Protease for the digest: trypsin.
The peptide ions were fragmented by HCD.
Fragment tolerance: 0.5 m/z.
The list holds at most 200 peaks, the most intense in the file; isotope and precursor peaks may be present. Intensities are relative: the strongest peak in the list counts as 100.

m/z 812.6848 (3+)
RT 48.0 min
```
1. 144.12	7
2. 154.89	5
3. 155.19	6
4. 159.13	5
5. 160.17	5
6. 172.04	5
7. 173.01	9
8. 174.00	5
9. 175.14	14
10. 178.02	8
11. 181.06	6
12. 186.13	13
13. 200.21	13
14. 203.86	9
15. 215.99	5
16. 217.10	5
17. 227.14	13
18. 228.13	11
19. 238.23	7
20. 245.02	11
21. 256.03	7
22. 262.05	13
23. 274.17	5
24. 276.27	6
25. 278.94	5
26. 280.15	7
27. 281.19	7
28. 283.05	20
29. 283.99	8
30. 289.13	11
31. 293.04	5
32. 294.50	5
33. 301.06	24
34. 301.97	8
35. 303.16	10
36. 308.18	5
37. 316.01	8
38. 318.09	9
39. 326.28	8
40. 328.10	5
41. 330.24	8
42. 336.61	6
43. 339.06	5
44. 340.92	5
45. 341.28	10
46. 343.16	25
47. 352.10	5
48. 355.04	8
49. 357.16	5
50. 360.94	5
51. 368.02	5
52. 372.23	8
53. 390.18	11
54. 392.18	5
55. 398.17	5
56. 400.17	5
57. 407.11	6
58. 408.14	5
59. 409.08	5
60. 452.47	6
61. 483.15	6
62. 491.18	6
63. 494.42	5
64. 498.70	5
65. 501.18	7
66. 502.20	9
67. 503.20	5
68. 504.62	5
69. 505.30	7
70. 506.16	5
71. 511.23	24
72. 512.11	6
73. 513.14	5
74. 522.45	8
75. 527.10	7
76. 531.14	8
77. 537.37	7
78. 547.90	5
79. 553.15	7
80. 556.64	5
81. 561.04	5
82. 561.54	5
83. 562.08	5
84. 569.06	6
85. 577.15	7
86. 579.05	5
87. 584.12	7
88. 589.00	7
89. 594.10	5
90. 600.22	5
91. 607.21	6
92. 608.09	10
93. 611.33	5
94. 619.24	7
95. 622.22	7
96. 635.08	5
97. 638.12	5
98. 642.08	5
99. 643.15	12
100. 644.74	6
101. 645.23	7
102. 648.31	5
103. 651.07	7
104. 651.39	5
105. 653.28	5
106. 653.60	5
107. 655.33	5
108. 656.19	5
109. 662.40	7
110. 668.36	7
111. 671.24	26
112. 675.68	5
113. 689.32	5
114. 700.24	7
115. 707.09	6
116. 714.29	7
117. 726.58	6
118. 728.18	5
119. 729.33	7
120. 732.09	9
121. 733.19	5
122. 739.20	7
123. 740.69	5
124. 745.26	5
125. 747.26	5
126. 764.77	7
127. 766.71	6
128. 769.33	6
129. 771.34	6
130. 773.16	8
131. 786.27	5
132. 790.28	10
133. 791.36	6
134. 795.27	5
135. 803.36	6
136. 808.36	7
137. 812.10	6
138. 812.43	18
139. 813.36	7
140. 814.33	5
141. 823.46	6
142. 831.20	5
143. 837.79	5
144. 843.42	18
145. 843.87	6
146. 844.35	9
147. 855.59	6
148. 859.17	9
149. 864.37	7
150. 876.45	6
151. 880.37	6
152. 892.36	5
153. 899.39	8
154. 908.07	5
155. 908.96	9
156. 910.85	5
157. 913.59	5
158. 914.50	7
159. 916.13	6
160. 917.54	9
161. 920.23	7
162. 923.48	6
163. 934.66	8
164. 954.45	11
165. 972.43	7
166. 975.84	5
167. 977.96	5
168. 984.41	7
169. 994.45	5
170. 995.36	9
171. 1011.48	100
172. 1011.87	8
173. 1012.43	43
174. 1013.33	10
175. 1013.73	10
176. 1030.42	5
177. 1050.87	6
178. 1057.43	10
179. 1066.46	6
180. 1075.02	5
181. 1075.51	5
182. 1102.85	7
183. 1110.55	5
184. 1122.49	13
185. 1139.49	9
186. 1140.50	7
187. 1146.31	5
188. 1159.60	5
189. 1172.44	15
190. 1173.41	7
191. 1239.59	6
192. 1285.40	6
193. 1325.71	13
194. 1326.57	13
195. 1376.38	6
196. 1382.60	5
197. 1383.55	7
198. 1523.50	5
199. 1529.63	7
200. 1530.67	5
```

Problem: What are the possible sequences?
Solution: DGQVTC[Carbamidomethyl]FVETC[Carbamidomethyl]QPAD[Carbamidomethyl]C[Carbamidomethyl]PAPAR (90%)

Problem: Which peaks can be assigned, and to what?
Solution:
y1: 175.14
y3: 343.16
y5: 511.23
y6: 671.24
y7: 843.42
y9: 1011.48
y10: 1139.49
y13: 1529.63
b2: 173.01
b3: 301.06
b4: 400.17
b5: 501.18
b7: 808.36
b17^2: 1011.87
b3-H2O: 283.05
b6-H2O: 643.15
b7-H2O: 790.28
b16-H2O^2: 954.45
y10-NH3 or b20-H2O^2: 1122.49
y5 13C: 512.11
y10 13C: 1140.50
y13 13C: 1530.67

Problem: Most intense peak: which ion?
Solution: m/z 1011.48: y9, the last 9 residues (PADCPAPAR), charge 1+.

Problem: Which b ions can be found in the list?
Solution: b2, b3, b4, b5, b7 and b17.

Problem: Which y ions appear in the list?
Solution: y1, y3, y5, y6, y7, y9, y10 and y13.